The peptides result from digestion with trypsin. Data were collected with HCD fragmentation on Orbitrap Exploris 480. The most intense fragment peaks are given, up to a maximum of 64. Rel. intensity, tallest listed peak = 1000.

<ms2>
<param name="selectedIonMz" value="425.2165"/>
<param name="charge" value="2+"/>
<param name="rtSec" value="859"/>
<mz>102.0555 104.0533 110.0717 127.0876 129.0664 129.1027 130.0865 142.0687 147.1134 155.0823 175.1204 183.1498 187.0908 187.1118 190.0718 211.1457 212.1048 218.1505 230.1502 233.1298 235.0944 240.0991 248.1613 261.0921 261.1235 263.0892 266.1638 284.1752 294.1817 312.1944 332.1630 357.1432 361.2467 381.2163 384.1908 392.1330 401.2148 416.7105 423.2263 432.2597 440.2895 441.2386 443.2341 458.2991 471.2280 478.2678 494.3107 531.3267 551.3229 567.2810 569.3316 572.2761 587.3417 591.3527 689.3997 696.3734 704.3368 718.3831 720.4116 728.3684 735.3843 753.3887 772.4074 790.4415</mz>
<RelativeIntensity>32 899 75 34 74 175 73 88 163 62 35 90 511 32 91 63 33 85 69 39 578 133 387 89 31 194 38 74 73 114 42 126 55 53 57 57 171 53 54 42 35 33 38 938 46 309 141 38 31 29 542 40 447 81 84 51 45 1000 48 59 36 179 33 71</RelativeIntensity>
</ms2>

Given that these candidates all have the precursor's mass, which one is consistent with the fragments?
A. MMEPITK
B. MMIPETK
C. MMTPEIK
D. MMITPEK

MMEPITK, candidate A. Tally of matched b and y ions: 8 for A, 5 for B, 4 for C and 4 for D.

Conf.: 99%
Peak labels: 147.1134: y1; 248.1613: y2; 361.2467: y3; 458.2991: y4; 587.3417: y5; 718.3831: y6; 263.0892: b2; 392.1330: b3; 129.1027: y1-18; 130.0865: y1-17; 230.1502: y2-18; 440.2895: y4-18; 569.3316: y5-18; 235.0944: a2; 183.1498: int PI-28; 211.1457: int PI; 261.0921: int ME; 294.1817: int PIT-18; 312.1944: int PIT; 441.2386: int EPIT; 471.2280: int MEPI; 102.0555: imm. E; 104.0533: imm. M